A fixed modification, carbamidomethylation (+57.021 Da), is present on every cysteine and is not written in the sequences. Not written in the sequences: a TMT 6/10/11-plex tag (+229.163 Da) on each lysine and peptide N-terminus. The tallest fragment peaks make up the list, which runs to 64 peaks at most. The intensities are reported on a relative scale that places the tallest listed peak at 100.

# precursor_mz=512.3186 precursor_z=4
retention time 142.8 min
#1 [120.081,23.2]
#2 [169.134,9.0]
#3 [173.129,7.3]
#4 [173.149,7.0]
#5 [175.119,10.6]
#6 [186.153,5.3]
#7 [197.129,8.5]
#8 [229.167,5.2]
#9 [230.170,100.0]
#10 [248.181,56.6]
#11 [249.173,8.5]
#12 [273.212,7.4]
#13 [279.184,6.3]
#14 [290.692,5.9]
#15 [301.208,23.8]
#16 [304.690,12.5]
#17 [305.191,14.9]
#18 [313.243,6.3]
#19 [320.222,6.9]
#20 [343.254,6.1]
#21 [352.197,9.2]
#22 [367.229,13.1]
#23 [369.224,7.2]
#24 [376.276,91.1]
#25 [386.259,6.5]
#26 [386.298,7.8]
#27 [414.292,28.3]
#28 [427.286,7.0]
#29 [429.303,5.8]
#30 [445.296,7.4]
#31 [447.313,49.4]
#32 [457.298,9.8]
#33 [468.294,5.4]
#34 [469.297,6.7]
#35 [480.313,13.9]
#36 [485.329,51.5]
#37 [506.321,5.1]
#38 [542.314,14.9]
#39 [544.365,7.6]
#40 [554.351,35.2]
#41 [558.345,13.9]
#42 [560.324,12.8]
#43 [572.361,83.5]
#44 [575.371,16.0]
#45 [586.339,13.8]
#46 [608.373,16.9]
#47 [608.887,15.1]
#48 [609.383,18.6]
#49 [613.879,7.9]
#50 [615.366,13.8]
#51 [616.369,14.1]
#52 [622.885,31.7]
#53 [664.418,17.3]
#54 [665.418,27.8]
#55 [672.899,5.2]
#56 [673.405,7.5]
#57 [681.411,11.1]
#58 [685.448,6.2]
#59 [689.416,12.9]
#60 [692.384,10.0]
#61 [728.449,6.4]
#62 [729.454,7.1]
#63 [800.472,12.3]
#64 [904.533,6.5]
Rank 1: ALASIDSKLNQAK
How sure: 99%
Modified residues: only the fixed ones | Theoretical neutral mass: 2045.2453 Da | Explained intensity: 60% | Backbone bonds with an ion: 11 of 12 | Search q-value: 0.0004 | Source protein: Vinculin (VCL, P18206) | Position in protein: 269-281
Interpreted peaks: 376.276 = y1 | 447.313 = y2 | 575.371 = y3 | 689.416 = y4 | 681.411 = y8++ | 301.208 = b1 | 414.292 = b2 | 485.329 = b3 | 572.361 = b4 | 685.448 = b5 | 800.472 = b6 | 622.885 = b8++ | 429.303 = y2-H2O | 558.345 = y3-NH3 | 672.899 = y8-NH3++ | 554.351 = b4-H2O | 613.879 = b8-H2O++ | 273.212 = a1 | 386.298 = a2 | 544.365 = a4 | 427.286 = internal-SK-H2O | 445.296 = internal-SK | 542.314 = internal-DSK-H2O | 560.324 = internal-DSK | 673.405 = internal-IDSK | 230.170 = cleaved tag
Probably mixed in: HLQFIPVVPPR, 3+, precursor 511.32. Ions: 175.119 = y1 | 369.224 = y3 | 468.294 = y4 | 480.313 = b2 | 608.373 = b3 | 664.418 = y6

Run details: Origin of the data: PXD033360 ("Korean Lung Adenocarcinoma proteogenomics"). Source species: Homo sapiens. Sample conditions: material: lung tissue; clinical group: never-smoker lung adenocarcinoma without EGFR or ALK alteration; extract: tryptic peptides, high-pH reversed-phase fraction, global proteome; fraction: 22. The sample was digested using trypsin. Mass spectrometer: Q Exactive. Fragmentation method: HCD.